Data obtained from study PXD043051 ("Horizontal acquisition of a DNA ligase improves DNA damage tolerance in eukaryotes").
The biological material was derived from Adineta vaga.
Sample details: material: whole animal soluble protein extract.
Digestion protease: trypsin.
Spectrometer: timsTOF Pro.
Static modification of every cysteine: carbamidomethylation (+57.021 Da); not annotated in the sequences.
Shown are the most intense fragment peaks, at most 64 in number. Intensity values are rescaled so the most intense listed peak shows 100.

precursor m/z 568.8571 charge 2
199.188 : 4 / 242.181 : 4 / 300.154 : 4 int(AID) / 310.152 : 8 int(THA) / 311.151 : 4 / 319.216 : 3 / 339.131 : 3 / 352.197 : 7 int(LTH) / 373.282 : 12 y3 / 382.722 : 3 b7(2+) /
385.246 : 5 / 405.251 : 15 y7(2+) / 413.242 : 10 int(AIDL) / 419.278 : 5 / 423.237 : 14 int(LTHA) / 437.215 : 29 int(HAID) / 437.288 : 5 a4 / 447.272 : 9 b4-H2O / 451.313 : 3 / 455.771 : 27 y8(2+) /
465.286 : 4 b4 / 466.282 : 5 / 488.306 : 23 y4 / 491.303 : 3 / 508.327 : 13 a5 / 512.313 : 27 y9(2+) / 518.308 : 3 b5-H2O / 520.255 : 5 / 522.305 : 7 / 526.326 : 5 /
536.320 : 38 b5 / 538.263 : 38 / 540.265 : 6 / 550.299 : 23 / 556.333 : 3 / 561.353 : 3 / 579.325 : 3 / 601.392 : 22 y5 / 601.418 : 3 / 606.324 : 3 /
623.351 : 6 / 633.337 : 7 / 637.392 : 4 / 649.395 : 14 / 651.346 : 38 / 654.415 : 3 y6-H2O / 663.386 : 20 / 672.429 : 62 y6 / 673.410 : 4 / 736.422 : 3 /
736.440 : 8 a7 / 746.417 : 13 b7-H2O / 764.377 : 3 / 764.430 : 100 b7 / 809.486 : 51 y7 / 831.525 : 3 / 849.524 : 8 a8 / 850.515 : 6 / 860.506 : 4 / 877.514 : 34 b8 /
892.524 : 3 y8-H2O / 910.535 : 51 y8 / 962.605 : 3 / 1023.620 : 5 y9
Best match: ILTHAIDLIK
Estimated confidence: near certain
Modified residues: none | Precursor error: +2.8 ppm | Cleavages seen: 8 of 9 | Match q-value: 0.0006 | Neutral mass: 1135.700 Da | Order not fixed by the main ion series: I9-K10